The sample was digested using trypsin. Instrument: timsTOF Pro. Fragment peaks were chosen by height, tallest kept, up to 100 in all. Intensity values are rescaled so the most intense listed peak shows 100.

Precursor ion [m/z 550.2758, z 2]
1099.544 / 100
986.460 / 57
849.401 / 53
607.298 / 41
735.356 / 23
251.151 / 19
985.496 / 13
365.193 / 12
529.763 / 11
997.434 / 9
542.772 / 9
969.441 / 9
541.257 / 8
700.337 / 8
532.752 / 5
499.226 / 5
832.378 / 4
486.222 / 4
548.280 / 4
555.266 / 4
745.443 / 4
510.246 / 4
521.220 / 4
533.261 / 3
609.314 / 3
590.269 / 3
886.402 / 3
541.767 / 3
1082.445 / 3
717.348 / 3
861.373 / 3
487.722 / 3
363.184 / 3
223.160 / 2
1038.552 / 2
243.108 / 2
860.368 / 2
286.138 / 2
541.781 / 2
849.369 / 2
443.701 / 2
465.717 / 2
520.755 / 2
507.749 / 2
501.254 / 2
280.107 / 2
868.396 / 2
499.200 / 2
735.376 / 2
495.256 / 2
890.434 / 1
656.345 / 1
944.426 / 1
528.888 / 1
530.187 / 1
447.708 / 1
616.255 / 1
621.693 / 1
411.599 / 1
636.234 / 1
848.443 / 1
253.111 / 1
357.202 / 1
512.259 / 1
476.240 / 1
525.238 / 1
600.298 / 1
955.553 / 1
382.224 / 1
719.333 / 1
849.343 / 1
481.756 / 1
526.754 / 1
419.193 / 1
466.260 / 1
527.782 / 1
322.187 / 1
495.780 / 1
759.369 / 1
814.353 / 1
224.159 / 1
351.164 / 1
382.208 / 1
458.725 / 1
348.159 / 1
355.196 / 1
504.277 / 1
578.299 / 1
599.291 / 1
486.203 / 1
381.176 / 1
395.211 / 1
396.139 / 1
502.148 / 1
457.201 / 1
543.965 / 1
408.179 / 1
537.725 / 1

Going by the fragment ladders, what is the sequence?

The uncharged mass of the precursor at m/z 550.2758 (2+) is 1098.537 Da.

Reading the y ions from the C-terminus, with water plus a proton (19.018) as the start:
y? 363.184: +344.166 = a gap, not read here
y? 510.246: +147.062 = F
y? 607.298: +97.052 = P
y? 735.356: +128.058 = Q
y? 849.401: +114.045 = N
y? 986.460: +137.059 = H
Gap between the last y ion and the whole peptide (MH+): 113.08 = L/I

We read the b series from the N-terminus, starting from a proton (1.007):
b2 251.151: +250.144 = a gap that could be H + L/I
b3 365.193: +114.042 = N
b? 868.396: +503.203 = a gap, not read here
Last b ion to MH+ minus water: 213.14 = a gap that could be G + R

b 868.396 plus y 363.184 differs from the neutral mass plus two protons by 131.03 = M

Combined: LHNQPFM<213.14>. These steps give only the mass of each gap. Mass does not tell L from I, so L stands for either.

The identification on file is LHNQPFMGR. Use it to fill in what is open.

- GR: calculated 213.123, observed 213.14
Total: 1098.539 Da calculated, 1098.537 Da from the precursor.

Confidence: 0.99
Annotation: 223.160 is a2, 243.108 is int NQ, 251.151 is b2, 363.184 is y3, 365.193 is b3, 510.246 is y4, 541.767 is precursor-NH3²⁺, 590.269 is y5-NH3, 607.298 is y5, 735.356 is y6, 832.378 is y7-NH3, 849.401 is y7, 868.396 is b7, 969.441 is y8-NH3, 986.460 is y8, 1099.544 is precursor